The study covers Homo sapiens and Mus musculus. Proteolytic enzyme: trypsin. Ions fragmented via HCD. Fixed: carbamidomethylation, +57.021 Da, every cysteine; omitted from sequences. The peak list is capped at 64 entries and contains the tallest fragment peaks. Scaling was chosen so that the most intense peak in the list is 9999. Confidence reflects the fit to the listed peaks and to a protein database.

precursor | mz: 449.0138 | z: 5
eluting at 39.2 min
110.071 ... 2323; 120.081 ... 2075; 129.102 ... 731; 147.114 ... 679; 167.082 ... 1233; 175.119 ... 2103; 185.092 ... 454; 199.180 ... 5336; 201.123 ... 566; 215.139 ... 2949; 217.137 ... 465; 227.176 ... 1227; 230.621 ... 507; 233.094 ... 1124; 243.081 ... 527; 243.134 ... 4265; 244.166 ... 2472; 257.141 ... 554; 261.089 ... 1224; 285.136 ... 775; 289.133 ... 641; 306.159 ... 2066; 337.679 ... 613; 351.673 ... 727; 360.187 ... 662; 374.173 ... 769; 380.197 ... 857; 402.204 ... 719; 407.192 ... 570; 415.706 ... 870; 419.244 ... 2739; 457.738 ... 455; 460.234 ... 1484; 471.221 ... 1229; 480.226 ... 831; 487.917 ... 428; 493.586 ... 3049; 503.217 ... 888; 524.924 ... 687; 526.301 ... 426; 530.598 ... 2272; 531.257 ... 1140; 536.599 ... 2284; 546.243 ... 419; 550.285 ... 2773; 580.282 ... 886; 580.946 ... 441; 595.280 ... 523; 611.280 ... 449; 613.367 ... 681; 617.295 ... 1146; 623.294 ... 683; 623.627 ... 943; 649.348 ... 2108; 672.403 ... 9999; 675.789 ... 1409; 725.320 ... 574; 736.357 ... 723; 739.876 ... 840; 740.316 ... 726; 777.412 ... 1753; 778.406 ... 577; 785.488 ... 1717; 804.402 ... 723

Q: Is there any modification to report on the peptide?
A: None.

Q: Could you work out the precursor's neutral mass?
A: Neutral mass: 2240.033 Da; formula: (m/z − 1.00728) × 5.

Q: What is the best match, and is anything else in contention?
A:
1) LEMEMEAARHEHQVMLMR, confident

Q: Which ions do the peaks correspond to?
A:
  175.12 y1
  306.16 y2
  419.24 y3
  550.29 y4
  649.35 y5
  777.41 y6
  457.74 y7++
  739.88 y12++
  493.59 y12+++
  804.40 y13++
  536.60 y13+++
  580.28 y14+++
  623.29 y15+++
  243.13 b2
  374.17 b3
  503.22 b4
  289.13 y2-NH3
  215.14 a2
  110.07 immonium H
  623.63 y15+++ isotope

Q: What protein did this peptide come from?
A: Non-POU domain-containing octamer-binding protein (NONO, Q15233, Homo sapiens), residues 296 to 313; number of other genes with the same peptide: 1.

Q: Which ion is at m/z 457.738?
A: m/z: 457.738 | Ion: y7++ | Description: the last 7 residues (HQVMLMR), charge 2+

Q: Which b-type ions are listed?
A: b2, b3 and b4.